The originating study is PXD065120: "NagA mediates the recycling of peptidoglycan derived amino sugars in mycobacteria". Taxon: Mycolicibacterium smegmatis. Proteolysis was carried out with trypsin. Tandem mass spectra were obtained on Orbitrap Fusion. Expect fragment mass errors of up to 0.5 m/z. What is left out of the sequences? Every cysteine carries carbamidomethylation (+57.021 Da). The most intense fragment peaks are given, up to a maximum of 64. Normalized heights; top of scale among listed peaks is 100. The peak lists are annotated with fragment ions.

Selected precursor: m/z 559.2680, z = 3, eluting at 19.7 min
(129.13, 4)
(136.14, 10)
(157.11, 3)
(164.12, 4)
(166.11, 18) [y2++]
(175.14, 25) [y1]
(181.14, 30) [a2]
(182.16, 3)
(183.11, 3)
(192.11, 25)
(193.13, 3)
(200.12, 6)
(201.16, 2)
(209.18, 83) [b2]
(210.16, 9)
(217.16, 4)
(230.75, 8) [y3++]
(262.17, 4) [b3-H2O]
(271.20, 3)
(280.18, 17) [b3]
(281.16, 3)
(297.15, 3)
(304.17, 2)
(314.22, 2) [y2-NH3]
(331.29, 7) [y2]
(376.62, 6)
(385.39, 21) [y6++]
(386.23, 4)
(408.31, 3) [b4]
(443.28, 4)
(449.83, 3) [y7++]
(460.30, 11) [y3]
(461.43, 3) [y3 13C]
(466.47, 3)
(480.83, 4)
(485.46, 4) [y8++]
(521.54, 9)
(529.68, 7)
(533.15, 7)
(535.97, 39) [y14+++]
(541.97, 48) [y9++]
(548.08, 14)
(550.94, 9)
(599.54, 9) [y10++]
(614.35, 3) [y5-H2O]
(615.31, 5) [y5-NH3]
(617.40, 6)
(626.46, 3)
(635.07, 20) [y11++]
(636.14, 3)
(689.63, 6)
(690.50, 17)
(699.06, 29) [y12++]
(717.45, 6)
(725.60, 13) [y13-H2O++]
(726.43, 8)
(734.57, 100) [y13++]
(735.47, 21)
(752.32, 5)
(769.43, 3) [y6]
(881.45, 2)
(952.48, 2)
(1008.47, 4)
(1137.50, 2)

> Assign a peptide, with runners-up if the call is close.
AHAQADLAEHGDERR, probability 0.99

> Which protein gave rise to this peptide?
Cobaltochelatase, CobN subunit (cobN, A0QZ17), residues 957 to 971.

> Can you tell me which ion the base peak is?
You are looking at y13++ at m/z 734.57, which corresponds to the last 13 residues (AQADLAEHGDERR), charge 2+.

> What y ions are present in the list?
y1, y2, y3, y6, y7, y8, y9, y10, y11, y12, y13 and y14.

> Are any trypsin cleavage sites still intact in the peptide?
The count is 1, after R14.